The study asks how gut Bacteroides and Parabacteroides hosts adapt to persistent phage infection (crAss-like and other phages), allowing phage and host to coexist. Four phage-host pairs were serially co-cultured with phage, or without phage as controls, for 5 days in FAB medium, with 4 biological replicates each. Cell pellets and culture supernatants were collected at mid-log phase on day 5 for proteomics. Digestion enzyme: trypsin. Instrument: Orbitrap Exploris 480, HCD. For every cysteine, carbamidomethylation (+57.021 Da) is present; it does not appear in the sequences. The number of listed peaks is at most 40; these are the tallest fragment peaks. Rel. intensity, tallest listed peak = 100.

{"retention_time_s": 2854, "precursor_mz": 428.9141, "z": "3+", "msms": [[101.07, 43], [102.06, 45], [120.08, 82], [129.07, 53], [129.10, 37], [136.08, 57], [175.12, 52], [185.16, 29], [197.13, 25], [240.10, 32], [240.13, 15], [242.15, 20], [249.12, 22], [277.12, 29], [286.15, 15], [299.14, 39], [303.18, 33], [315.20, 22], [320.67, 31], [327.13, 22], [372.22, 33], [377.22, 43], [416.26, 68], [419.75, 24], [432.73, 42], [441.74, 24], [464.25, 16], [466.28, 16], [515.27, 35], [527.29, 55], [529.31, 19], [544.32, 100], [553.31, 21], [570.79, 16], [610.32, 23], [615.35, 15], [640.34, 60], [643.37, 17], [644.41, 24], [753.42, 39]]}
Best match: EKLQELQLQR (prob. 0.90)
Chemical formula: C55H97N17O18 | Monoisotopic mass: 1283.7197 Da | Error: +0.6 ppm | Explained intensity: 32% | Backbone bonds with an ion: 4 of 9 | Precursor neutral mass: 1283.720 Da
Fragment matches:
- Imm-Q, 101.07
- a1, 102.06
- y1, 175.12
- b2-H2O, 240.13
- y2-NH3, 286.15
- y2, 303.18
- y3, 416.26
- y4-NH3, 527.29
- y4, 544.32
- b5-H2O, 610.32
Probable co-eluting peptide: EQFELSSYKR, charge 3, m/z 429.55; its peaks: y3 466.28, y4 553.31, y5 640.34, y6 753.42